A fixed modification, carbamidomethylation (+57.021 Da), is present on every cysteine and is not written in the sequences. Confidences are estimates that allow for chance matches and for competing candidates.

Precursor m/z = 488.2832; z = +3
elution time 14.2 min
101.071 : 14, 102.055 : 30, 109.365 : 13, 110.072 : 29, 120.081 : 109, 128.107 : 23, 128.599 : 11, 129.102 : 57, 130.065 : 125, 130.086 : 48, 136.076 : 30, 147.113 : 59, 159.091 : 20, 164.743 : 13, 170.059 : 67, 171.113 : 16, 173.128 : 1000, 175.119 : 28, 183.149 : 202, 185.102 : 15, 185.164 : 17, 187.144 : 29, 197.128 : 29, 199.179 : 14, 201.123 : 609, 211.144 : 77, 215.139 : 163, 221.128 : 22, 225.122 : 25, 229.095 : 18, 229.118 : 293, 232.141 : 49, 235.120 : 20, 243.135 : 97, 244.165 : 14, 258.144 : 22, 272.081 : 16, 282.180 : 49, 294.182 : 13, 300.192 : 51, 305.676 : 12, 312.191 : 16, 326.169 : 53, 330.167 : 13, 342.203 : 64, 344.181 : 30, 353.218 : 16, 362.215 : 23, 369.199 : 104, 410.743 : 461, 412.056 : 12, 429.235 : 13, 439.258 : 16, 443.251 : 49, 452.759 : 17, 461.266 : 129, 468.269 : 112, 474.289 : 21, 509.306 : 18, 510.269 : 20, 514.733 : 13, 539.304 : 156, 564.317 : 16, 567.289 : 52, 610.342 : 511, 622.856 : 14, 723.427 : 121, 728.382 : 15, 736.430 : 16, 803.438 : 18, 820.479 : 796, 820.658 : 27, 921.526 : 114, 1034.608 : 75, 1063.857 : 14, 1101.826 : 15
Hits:
1. SLVELTPIAAVHGR, probability 99%
Modified residues: none
Calculated mass: 1461.8304 Da
Precursor mass error: -1.8 ppm
Intensity explained: 85%
Cleavages seen: 12 of 13
Protein's organism: Homo sapiens
Neutral mass: 1461.828 Da
Residues whose order the peaks leave open: S1-L2
Ions assigned:
- a2+, 173.128
- y8+, 820.479
- b2+, 201.123
- y6+, 610.342
- y8++, 410.743
- internal-VE, 229.118
- internal-PI-CO, 183.149
- internal-LT, 215.139
- y5+, 539.304
- y9++, 461.266
- y7+, 723.427
- y9+, 921.526
- y4+, 468.269
- y3+, 369.199
- internal-EL, 243.135
- internal-PI, 211.144
- y10+, 1034.608
- internal-LVE, 342.203
- internal-ELT-H2O, 326.169
- b3+, 300.192
- internal-VELT, 443.251
- y2+, 232.141
- b3-H2O+, 282.180
- immonium E, 102.055
- internal-ELT, 344.181
- internal-LT-H2O, 197.128
- internal-LT-CO, 187.144
- immonium H, 110.072
- y1+, 175.119
- internal-EL-H2O, 225.122
- y7++, 362.215
- internal-AV, 171.113
- internal-PIAA, 353.218
- internal-LTP, 312.191
- y3++, 185.102
- y12-H2O++, 622.856
- b4+, 429.235
- internal-LTP-H2O, 294.182
- y6++, 305.676

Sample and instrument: The origin of the sample is Homo sapiens. Digested with trypsin. Ions fragmented via HCD.